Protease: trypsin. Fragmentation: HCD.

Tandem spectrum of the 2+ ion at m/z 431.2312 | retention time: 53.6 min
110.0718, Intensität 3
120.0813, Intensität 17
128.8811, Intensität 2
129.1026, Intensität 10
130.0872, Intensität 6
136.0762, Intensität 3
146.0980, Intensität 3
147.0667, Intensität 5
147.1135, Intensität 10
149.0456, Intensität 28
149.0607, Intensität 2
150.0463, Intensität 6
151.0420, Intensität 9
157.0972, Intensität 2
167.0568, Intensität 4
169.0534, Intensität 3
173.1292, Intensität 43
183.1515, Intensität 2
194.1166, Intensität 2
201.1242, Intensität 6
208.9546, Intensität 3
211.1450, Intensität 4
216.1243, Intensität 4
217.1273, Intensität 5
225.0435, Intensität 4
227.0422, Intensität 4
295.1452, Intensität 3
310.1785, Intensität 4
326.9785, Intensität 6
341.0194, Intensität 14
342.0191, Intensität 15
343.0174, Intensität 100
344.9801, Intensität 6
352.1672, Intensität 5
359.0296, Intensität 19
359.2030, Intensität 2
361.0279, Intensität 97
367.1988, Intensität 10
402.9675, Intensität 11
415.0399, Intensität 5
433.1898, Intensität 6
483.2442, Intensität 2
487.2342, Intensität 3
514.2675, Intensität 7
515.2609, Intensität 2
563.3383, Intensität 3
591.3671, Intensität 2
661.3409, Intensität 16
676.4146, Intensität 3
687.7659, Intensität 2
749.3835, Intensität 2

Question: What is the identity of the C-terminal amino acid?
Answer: It is lysine (K).

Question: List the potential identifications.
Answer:
#1 SLFFGYK - 99%

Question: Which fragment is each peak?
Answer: 147.1135 is y1 | 310.1785 is y2 | 367.1988 is y3 | 514.2675 is y4 | 661.3409 is y5 | 201.1242 is b2 | 129.1026 is y1-H2O | 130.0872 is y1-NH3 | 173.1292 is a2 | 352.1672 is int. FFG | 120.0813 is immonium F | 136.0762 is immonium Y

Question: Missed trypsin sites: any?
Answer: There are none.